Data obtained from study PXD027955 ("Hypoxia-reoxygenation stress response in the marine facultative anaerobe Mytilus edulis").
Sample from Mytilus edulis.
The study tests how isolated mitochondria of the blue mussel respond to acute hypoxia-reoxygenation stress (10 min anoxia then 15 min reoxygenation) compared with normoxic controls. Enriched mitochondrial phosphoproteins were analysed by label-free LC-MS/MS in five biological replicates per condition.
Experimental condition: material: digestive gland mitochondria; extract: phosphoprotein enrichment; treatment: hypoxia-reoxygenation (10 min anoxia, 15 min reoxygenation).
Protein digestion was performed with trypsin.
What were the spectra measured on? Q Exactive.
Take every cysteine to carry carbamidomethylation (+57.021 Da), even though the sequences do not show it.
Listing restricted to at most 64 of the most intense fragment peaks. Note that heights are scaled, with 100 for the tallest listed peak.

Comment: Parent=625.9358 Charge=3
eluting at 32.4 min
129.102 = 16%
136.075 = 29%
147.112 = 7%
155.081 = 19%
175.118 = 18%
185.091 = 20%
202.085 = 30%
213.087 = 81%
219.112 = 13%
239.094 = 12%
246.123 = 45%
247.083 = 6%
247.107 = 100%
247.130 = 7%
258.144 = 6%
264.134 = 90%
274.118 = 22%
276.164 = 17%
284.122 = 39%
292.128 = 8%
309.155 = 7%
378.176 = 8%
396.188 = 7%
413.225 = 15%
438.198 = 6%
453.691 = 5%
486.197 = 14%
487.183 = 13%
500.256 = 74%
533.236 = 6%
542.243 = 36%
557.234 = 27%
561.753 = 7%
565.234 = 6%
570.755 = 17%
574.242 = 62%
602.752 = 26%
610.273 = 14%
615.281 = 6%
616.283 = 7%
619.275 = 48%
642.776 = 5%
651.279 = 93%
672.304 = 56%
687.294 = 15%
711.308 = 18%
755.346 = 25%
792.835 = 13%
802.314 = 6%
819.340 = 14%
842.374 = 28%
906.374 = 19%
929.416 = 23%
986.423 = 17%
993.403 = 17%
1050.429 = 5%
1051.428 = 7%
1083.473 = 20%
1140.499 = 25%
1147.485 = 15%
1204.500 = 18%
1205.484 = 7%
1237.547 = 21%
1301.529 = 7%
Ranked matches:
1. QYPDAPGPGSSM[Oxidation]GDSHTR: firm
PTMs: oxidation on M12
Formula: C76H114N24O30S
Monoisotopic mass: 1874.7853 Da
Explained intensity: 74%
Cleavages seen: 14 of 17
Precursor neutral mass: 1874.786 Da
Peak labels: 175.118 -> y1 | 276.164 -> y2 | 413.225 -> y3 | 500.256 -> y4 | 615.281 -> y5 | 819.340 -> y7 | 906.374 -> y8 | 453.691 -> y8^2 | 993.403 -> y9 | 1050.429 -> y10 | 1147.485 -> y11 | 574.242 -> y11^2 | 602.752 -> y12^2 | 1301.529 -> y13 | 651.279 -> y13^2 | 792.835 -> y16^2 | 292.128 -> b2 | 672.304 -> b6 | 1204.500 -> b12 | 755.346 -> y7-64 | 802.314 -> y7-17 | 842.374 -> y8-64 | 986.423 -> y10-64 | 1083.473 -> y11-64 | 542.243 -> y11-64^2 | 565.234 -> y11-18^2 | 1140.499 -> y12-64 | 570.755 -> y12-64^2 | 1237.547 -> y13-64 | 642.776 -> y13-17^2 | 274.118 -> b2-18 | 486.197 -> b4-18 | 487.183 -> b4-17 | 557.234 -> b5-18 | 711.308 -> b7-18 | 264.134 -> a2 | 155.081 -> PG internal | 185.091 -> PD-28 internal | 213.087 -> PD internal | 284.122 -> PDA internal | 309.155 -> PGPG internal | 396.188 -> PGPGS internal | 438.198 -> PDAPG internal | 136.075 -> imm(Y) | 1051.428 -> y10 iso1